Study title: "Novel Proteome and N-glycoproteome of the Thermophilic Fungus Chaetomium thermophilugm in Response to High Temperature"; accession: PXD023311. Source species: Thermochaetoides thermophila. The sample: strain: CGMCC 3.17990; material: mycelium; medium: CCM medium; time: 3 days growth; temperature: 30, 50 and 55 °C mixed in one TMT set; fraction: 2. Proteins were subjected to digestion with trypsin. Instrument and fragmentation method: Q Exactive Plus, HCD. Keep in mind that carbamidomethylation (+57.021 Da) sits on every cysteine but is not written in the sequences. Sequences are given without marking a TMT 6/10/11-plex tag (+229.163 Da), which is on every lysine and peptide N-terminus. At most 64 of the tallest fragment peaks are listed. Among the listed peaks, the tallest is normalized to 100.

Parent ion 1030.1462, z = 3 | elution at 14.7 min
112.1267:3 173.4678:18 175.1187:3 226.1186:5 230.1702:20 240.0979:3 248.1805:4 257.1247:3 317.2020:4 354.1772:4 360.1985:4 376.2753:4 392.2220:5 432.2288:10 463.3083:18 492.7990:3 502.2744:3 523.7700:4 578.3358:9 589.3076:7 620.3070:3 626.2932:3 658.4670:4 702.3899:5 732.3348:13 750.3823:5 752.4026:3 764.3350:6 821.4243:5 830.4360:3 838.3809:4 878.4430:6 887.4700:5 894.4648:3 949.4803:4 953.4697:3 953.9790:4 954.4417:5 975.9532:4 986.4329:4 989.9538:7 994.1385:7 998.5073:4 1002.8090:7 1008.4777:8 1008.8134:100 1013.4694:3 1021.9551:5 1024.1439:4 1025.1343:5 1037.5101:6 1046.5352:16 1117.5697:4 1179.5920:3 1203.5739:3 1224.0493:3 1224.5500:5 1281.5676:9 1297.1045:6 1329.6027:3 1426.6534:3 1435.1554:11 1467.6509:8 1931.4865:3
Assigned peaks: 226.12 int. PAG, 230.17 cleaved tag, 257.12 int. ANA, 317.20 b1+, 354.18 int. PAGAG, 376.28 y1+, 432.23 b2+, 463.31 y2+, 523.77 y9++, 578.34 y3+, 620.31 b4+, 750.38 y5+, 764.34 b12++, 821.42 y6+, 838.38 b6+, 878.44 y7+, 949.48 y8+, 986.43 b17++, 1008.81 precursor-CH4SO+++, 1021.96 b18++, 1024.14 precursor-H2O+++, 1046.54 y9+, 1117.57 y10+
Best match: SDSTMSSM(ox)SRPDTANASAPAGAGDDSK - 90%; or SDSTM(ox)SSMSRPDTANASAPAGAGDDSK - 10%
The peaks do not settle the modification site.
Mods: oxidation on M8
Elemental formula: C116[13C]8H204N34[15N]2O51S2
Monoisotopic mass: 3087.4127 Da
Error: +1.3 ppm
Matched intensity: 54%
Bonds covered: 14 of 26
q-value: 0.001
Source protein: Uncharacterized protein (CTHT_0043980, G0S8Z4)